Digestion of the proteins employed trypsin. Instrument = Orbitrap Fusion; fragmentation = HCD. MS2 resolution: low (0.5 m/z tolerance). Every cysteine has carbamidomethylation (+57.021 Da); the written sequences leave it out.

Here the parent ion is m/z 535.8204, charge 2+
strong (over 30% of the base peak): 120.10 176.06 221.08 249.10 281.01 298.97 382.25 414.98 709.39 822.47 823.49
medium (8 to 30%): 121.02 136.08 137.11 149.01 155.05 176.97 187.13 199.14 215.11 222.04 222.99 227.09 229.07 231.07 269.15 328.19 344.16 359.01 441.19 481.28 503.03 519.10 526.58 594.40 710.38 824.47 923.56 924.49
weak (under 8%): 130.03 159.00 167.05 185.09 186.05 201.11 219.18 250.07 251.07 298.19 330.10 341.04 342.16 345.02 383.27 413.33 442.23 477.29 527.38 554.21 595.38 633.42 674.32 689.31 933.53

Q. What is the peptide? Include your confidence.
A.
1. FTLDLVLNK[Label:13C(6)15N(2)], 99%

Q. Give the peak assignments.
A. [(155.05, "y1"), (269.15, "y2"), (382.25, "y3"), (481.28, "y4"), (594.40, "y5"), (709.39, "y6"), (822.47, "y7"), (923.56, "y8"), (249.10, "b2"), (477.29, "b4"), (689.31, "b6"), (137.11, "y1-H2O"), (251.07, "y2-H2O"), (231.07, "b2-H2O"), (344.16, "b3-H2O"), (221.08, "a2"), (383.27, "y3 M+1"), (595.38, "y5 M+1"), (710.38, "y6 M+1"), (823.49, "y7 M+1"), (924.49, "y8 M+1")]

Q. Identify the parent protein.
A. Alanine/arginine aminopeptidase (AAP1, P37898), residues 617 to 625.

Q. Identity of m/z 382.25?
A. Ion y3 is the peak at m/z 382.25: the last 3 residues (LNK), charge 1+.

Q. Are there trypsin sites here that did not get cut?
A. Missed sites: 0.